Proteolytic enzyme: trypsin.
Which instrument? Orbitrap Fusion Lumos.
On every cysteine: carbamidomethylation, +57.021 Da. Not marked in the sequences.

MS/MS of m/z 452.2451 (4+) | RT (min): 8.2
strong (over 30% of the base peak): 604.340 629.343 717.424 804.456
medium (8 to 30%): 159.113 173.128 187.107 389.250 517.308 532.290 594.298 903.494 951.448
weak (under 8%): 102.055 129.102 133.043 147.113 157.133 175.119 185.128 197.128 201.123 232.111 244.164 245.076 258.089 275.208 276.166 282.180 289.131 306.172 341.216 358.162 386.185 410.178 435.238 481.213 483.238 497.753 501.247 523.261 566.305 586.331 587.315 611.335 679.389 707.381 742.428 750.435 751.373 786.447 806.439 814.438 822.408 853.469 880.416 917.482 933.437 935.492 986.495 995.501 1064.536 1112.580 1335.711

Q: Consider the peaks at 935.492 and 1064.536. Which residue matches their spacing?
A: Subtraction gives 129.044, which matches the residue mass of glutamate (E) (129.043).

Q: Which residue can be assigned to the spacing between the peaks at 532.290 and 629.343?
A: Gap 97.053: proline (P), residue mass 97.053.

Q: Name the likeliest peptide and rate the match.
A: {"IATGHNIIDELPPCKK": 0.99}

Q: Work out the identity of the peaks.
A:
147.113 → y1+
275.208 → y2+
435.238 → y3+
532.290 → y4+
629.343 → y5+
742.428 → y6+
986.495 → y8+
185.128 → b2+
594.298 → b6+
707.381 → b7+
935.492 → b9+
1064.536 → b10+
129.102 → y1-H2O+
917.482 → b9-H2O+
157.133 → a2+
566.305 → a6+
679.389 → a7+
341.216 → int(NII)
358.162 → int(IDE)
386.185 → int(PCK)
410.178 → int(TGHN)
483.238 → int(PPCK)
102.055 → Imm-E
133.043 → Imm-C(cam)

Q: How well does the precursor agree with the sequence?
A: Computed m/z 452.2449, giving +0.4 ppm error.

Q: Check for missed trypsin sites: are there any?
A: The enzyme failed to cut after K15, giving a count of 1.

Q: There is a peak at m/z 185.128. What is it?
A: The signal at m/z 185.128 is annotated b2+: the first 2 residues (IA), charge 1+.